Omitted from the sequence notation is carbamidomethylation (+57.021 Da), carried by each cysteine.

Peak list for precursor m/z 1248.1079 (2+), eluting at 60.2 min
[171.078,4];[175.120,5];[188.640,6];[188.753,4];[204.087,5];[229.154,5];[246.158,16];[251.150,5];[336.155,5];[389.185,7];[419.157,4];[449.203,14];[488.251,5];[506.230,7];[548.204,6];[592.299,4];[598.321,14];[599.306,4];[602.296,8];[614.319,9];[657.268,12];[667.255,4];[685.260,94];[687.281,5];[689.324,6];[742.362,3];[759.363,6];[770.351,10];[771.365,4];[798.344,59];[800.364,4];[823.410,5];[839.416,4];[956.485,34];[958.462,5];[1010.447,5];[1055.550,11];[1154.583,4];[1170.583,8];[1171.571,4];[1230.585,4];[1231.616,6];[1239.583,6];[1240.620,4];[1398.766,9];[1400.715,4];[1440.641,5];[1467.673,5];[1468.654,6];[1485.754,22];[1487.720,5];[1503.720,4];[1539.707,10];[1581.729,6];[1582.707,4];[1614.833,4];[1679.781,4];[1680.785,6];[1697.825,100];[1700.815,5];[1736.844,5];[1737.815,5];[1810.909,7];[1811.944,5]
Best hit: [Formyl]-FNEEHIPDSPFVVPVASPSGDAR
Certainty: medium, 70%
Other possibilities: another sequence or form [very low, 30%]
Marked peaks:
y1 175.120
y2 246.158
y6 602.296
y7 689.324
y10 956.485
y11 1055.550
y15 1485.754
y17 1697.825
y18 1810.909
b3 419.157
b4 548.204
b5 685.260
b6 798.344
b12 1440.641
b13 1539.707
b13²⁺ 770.351
y8-H2O 742.362
b5-H2O 667.255
a5 657.268
precursor-NH3²⁺ 1239.583
int HI 251.150

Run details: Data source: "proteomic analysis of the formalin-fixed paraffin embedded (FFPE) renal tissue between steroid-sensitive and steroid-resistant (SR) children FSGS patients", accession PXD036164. The analysed material came from Homo sapiens. Experimental condition: material: kidney biopsy, formalin-fixed paraffin-embedded; clinical group: focal segmental glomerulosclerosis (children). Proteins were subjected to digestion with trypsin. The measurements used Q Exactive HF as the mass spectrometer and HCD for fragmentation.